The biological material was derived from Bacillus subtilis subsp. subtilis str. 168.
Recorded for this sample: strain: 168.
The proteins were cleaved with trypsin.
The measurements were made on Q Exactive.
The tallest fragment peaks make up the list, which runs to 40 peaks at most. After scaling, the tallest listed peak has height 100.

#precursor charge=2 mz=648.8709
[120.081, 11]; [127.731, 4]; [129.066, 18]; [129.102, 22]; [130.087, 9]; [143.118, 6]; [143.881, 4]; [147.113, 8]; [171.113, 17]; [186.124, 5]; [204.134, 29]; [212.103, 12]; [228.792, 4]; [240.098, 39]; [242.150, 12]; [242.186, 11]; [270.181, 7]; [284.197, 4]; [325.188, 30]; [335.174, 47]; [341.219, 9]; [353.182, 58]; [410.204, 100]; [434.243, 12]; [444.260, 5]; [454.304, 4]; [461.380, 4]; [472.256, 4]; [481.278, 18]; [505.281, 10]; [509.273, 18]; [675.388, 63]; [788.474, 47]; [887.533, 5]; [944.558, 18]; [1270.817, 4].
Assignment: (-17.03)-QQIGVIGLAVMGK
ID confidence: 0.99
PTMs: cyclisation to pyroglutamate on the N-terminus
Intensity explained: 89%
Protein match: 6-phosphogluconate dehydrogenase, NADP(+)-dependent, decarboxylating (gndA, P80859)
Protein positions: 4-16
Organism: Bacillus subtilis
Measured neutral mass: 1295.727 Da
What each peak is:
[120.081, 11] ?; [127.731, 4] ?; [129.066, 18] ?; [129.102, 22] y(1)-H2O; [130.087, 9] y(1)-NH3; [143.118, 6] internal IG-CO; [143.881, 4] ?; [147.113, 8] y(1); [171.113, 17] internal IG; [186.124, 5] y(2)-H2O; [204.134, 29] y(2); [212.103, 12] a(2); [228.792, 4] ?; [240.098, 39] b(2); [242.150, 12] internal QI; [242.186, 11] ?; [270.181, 7] internal IGV; [284.197, 4] internal IGL; [325.188, 30] a(3); [335.174, 47] y(3); [341.219, 9] internal GLAV; [353.182, 58] b(3); [410.204, 100] b(4); [434.243, 12] y(4); [444.260, 5] ?; [454.304, 4] ?; [461.380, 4] ?; [472.256, 4] ?; [481.278, 18] a(5); [505.281, 10] y(5); [509.273, 18] b(5); [675.388, 63] y(7); [788.474, 47] y(8); [887.533, 5] y(9); [944.558, 18] y(10); [1270.817, 4] ?.